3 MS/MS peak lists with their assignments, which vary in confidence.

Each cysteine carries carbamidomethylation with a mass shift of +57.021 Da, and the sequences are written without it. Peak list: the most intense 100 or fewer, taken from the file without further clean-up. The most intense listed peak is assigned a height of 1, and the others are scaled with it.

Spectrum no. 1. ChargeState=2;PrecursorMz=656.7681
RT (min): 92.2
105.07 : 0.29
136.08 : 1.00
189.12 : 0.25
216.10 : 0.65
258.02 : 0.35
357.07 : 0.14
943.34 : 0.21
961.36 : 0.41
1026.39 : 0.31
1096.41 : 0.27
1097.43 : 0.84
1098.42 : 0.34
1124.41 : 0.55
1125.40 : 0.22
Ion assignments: 189.12: y(2) +VA; 1026.39: y(9); 1097.43: y(10) +A; 216.10: b(2) +SQ; 961.36: b(9); 1124.41: b(10) +Y; 943.34: b(9)-H2O; 1096.41: a(10); 136.08: imm. Y
Likeliest peptide: SQASADEYSYVA with a sodium ion in place of a proton (+21.982 Da) (unlocalised)
Assignment confidence: toss-up
Measured neutral mass: 1311.522 Da

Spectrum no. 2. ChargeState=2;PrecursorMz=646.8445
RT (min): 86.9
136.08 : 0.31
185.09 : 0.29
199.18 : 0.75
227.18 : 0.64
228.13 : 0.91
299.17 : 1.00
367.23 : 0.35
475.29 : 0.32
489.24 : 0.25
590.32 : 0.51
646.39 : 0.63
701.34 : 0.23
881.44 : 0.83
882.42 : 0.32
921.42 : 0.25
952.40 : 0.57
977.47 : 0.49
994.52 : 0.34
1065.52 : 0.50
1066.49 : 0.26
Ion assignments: 475.29: y(4); 590.32: y(5) +N(deam); 881.44: y(7) +YQ; 994.52: y(8) +I; 228.13: b(2) +LN; 299.17: b(3) +A; 701.34: y(6)-NH3; 136.08: imm. Y
Likeliest peptide: LNAIYQN(deam)NLTK
Assignment confidence: very likely
Other candidates: LNAIYQNN(deam)LTK (long shot)
The doubt is over which residue is modified.
Chemical formula: C57H93N15O19 | Matched intensity: 46% | Measured neutral mass: 1291.674 Da

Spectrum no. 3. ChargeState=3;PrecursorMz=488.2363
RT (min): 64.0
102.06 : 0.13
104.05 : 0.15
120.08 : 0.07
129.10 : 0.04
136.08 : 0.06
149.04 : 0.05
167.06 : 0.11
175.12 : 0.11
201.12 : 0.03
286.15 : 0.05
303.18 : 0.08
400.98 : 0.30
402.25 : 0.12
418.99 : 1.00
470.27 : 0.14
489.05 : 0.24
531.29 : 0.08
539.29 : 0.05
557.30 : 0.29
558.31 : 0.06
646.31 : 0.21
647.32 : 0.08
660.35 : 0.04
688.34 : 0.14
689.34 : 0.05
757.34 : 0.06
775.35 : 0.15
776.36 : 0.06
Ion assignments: 175.12: y(1) +R; 303.18: y(2) +Q; 402.25: y(3) +V; 531.29: y(4) +E; 646.31: y(5) +D; 775.35: y(6) +E; 470.27: b(4); 557.30: b(5) +S; 688.34: b(6) +M; 286.15: y(2)-NH3; 757.34: y(6)-H2O; 120.08: b(2)-NH3++; 539.29: b(5)-H2O; 660.35: a(6); 102.06: imm. E; 104.05: imm. M; 558.31: b(5) M+1; 689.34: b(6) M+1; 776.36: y(6) M+1
Likeliest peptide: RVVDSMEDEVQR
Assignment confidence: near certain
Chemical formula: C58H99N19O23S | Matched intensity: 52% | Measured neutral mass: 1461.687 Da

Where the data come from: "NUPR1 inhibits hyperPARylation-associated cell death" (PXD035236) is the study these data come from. Sample species: Homo sapiens. Digestion of the proteins employed trypsin. Note that the data were acquired on Q Exactive Plus with HCD fragmentation.